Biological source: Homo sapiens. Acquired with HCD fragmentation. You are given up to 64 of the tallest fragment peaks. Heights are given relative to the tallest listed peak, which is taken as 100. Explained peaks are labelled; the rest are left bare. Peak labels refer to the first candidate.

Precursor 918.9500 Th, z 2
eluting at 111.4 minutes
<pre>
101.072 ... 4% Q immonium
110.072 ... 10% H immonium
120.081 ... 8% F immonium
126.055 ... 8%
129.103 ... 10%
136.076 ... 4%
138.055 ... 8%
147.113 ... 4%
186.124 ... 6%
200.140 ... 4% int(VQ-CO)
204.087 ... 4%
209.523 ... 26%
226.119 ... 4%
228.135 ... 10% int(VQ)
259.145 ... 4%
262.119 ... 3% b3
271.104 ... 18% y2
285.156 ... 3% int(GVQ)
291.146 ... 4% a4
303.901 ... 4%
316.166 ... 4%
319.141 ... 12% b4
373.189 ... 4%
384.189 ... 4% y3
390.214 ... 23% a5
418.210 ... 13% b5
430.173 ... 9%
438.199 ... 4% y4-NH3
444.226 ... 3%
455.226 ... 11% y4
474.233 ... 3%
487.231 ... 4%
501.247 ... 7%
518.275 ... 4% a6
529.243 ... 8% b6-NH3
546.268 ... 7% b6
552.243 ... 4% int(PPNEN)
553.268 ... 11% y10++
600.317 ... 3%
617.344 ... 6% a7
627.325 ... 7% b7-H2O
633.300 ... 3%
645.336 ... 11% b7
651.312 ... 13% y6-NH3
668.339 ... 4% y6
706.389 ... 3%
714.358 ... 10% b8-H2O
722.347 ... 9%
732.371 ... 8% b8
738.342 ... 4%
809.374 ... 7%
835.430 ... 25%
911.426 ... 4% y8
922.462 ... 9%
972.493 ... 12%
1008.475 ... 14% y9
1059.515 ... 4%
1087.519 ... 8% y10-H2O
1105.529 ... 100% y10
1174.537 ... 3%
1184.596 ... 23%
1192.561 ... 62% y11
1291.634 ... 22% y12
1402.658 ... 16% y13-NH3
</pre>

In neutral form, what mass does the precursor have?
A neutral mass of 1835.885 Da follows from (m/z − 1.00728) × 2.

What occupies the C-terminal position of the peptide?
The residue is asparagine (N).

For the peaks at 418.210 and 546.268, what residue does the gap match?
The observed gap, 128.058, agrees with the residue mass of glutamine (Q), 128.059.

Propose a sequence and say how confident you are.
1. GFGGVQVSPPNENVAIHN(+0.98) (prob. 0.99)